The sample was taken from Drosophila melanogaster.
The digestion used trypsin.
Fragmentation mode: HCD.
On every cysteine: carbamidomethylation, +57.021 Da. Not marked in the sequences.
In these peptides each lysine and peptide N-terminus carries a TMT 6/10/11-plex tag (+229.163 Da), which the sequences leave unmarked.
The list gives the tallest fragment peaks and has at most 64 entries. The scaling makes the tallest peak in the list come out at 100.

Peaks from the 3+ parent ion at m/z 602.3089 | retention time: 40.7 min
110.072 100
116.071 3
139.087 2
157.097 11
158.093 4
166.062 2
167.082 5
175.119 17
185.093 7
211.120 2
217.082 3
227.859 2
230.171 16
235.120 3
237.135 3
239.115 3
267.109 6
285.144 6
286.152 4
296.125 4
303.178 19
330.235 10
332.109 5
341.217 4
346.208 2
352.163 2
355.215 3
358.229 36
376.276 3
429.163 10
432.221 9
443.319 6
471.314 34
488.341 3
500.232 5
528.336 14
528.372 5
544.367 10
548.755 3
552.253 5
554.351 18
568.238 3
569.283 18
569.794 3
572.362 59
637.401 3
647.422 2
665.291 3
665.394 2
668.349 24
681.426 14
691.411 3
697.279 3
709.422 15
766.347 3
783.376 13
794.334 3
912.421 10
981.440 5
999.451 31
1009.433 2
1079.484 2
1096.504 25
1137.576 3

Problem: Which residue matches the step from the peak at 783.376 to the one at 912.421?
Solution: The residue matching the gap of 129.045 is glutamate (E), residue mass 129.043.

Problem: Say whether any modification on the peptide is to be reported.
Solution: No reportable modification.

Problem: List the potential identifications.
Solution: QLTHPSEDVHEQR (high)

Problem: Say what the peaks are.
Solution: 110.072: imm. H, 157.097: internal PS-CO, 158.093: y1-NH3, 167.082: internal PS-H2O, 175.119: y1, 185.093: internal PS, 211.120: internal TH-CO, 217.082: internal SE, 230.171: intact tag, 235.120: internal HP, 237.135: internal VH, 239.115: internal TH, 267.109: internal HE, 285.144: y4++, 286.152: y2-NH3, 303.178: y2, 330.235: a1, 332.109: internal SED, 346.208: b4-H2O++, 352.163: internal DVH, 355.215: b4++, 358.229: b1, 429.163: internal PSED, 432.221: y3, 443.319: a2, 471.314: b2, 500.232: y8++, 544.367: a3, 548.755: y9++, 552.253: y4-NH3, 554.351: b3-H2O, 569.283: y4, 572.362: b3, 665.291: internal PSEDVH, 668.349: y5, 681.426: a4, 691.411: b4-H2O, 709.422: b4, 766.347: y6-NH3, 783.376: y6, 912.421: y7, 981.440: y8-H2O, 999.451: y8, 1079.484: y9-NH3, 1096.504: y9, 1137.576: b8

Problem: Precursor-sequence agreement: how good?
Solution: The mass error is -1.0 ppm, as the calculated m/z is 602.3095.

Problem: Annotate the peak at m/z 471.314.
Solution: m/z 471.314 represents b2, namely the first 2 residues (QL), charge 1+.

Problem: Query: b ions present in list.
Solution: b1, b2, b3, b4 and b8.

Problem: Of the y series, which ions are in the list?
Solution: y1, y2, y3, y4, y5, y6, y7, y8 and y9.